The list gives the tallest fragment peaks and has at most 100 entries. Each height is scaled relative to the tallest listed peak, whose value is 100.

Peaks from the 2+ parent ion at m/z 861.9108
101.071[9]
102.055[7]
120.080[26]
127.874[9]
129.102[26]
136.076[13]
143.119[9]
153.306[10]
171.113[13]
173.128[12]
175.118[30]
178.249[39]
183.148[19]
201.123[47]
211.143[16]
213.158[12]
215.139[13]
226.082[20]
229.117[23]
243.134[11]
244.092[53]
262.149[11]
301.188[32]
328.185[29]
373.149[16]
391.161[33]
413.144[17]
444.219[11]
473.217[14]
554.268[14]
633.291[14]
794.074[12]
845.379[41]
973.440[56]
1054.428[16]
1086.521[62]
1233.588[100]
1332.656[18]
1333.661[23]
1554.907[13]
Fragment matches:
y(1) +R: 175.12
y(2) +S: 262.15
y(6): 845.38
y(7) +Q: 973.44
y(8) +L: 1086.52
y(9) +F: 1233.59
y(10) +V: 1332.66
b(2) +EN: 244.09
b(3) +F: 391.16
b(2)-H2O: 226.08
b(3)-H2O: 373.15
a(1): 102.06
immonium Q: 101.07
immonium F: 120.08
immonium Y: 136.08
y(10) M+1: 1333.66
Top hit: ENFVFLQYQYESR
Confidence: confident
Elemental formula: C80H111N19O24
Calculated monoisotopic mass: 1721.8049 Da
Bond coverage: 8 of 12
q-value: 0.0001
Order taken from the database: E1-N2, Y8-E11

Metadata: Sample conditions: organism: Saccharomyces cerevisiae. Protease used: trypsin. MS/MS fragmentation: HCD.